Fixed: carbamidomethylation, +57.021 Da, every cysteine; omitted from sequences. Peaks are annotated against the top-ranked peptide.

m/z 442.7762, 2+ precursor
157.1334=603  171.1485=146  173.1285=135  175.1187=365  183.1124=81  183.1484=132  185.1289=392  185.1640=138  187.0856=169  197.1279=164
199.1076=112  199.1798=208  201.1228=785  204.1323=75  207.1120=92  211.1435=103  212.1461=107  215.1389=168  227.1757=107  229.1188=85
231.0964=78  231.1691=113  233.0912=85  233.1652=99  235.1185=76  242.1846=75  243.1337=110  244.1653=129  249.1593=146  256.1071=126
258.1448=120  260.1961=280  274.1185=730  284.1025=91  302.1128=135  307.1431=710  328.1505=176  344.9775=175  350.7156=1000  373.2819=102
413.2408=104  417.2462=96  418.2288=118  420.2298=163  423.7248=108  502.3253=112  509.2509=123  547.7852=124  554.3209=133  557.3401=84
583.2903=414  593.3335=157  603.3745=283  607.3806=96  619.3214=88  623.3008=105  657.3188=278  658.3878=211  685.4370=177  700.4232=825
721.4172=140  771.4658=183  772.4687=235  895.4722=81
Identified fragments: 260.1961 = y2 +LK, 373.2819 = y3 +L, 502.3253 = y4 +E, 603.3745 = y5 +T, 700.4232 = y6 +P, 350.7156 = y6^2, 771.4658 = y7 +A, 185.1289 = b2 +IA, 242.1846 = y2-H2O, 157.1334 = a2, 328.1505 = int PTE, 554.3209 = int PTELL
Ranking:
1) IAPTELLK | confident, 99%
Chemical formula: C41H73N9O12 | Calculated mass: 883.5379 Da | Precursor error: -0.0 ppm | From protein: DUF302 domain-containing protein (aq_598, O66857) | Location: 96-103 | Organism: Aquifex aeolicus | Precursor neutral mass: 883.538 Da | Termini: one end was not made by the enzyme | Residues the ladder does not order: L7-K8

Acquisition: Derived from Aquifex aeolicus. Conditions of this sample: strain: VF5; material: cells; medium: SME mineral medium with thiosulfate under H2/CO2; time: late exponential phase; extract: total protein extract (5% SDS), S-Trap digestion. Proteins were subjected to digestion with trypsin. The peptide ions were fragmented by HCD; the mass spectrometer was Q Exactive.